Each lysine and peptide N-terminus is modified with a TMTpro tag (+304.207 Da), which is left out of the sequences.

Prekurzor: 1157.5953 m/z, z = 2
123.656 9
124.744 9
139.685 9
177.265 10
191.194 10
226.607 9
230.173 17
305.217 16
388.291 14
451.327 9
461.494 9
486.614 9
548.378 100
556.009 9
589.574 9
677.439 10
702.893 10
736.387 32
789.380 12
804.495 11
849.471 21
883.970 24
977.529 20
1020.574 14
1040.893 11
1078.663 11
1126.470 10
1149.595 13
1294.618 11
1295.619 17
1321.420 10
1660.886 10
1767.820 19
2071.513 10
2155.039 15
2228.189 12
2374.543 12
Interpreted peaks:
* 451.327 = y1 +K
* 548.378 = y2 +P
* 804.495 = y5 +GAQ
* 1020.574 = y7 +SE
* 736.387 = b4
* 849.471 = b5 +L
* 977.529 = b6 +Q
* 1294.618 = b9 +SDD
* 305.217 = tag ion
Rank 1: SQSELQSDDSEGAQPK [90%]
Molecular formula: C83[13C]14H158N22[15N]4O38 | Calculated monoisotopic mass: 2313.1581 Da | Precursor error: +7.7 ppm | Bonds covered: 7 of 15 | Protein's organism: Mus musculus | Order not shown by the fragments: S1-E4, S7-D9, S10-E11, G12-Q14

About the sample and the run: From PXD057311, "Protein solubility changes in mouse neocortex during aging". Sample source (organism): Mus musculus. Sample details: run type: fraction series; material: neocortex; fraction: basic pH fraction 30. The digesting enzyme was trypsin. The mass spectrometer used was Orbitrap Exploris 480, with HCD as the fragmentation method.